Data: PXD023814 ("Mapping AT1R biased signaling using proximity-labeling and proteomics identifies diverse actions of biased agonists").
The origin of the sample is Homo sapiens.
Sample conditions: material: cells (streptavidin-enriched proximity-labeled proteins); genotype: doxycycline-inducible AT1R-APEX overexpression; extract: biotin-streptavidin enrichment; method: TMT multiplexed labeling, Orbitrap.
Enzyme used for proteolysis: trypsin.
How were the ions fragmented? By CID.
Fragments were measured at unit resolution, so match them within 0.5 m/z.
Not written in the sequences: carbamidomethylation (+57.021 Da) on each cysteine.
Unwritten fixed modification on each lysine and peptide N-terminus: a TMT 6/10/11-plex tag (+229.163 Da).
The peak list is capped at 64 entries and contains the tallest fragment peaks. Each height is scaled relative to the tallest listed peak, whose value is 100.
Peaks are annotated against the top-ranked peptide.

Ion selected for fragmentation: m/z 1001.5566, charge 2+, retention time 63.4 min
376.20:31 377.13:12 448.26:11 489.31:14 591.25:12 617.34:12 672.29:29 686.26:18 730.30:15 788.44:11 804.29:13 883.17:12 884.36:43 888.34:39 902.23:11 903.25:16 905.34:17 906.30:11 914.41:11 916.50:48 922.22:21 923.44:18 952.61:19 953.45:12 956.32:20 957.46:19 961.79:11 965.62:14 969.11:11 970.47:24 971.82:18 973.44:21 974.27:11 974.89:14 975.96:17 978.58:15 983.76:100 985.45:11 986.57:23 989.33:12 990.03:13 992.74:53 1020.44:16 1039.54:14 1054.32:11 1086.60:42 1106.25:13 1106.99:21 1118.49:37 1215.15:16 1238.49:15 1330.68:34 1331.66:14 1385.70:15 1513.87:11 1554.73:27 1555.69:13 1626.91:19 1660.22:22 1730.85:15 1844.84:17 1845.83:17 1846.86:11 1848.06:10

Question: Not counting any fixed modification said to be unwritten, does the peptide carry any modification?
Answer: Negative.

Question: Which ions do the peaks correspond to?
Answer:
mz,ion
376.20,y1
489.31,y2
617.34,y3
672.29,b4
730.30,y4
884.36,b6
916.50,y5
992.74,precursor-H2O++
1086.60,b8
1118.49,y7
1330.68,y9
1331.66,y9 M+1
1385.70,b10
1513.87,b11
1626.91,b12

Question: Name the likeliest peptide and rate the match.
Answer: LNNTPDSDWLQLK - 99%

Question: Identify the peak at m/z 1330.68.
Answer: What appears at m/z 1330.68 is y9, namely the last 9 residues (PDSDWLQLK), charge 1+.

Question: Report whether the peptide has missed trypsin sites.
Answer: Missed sites: 0.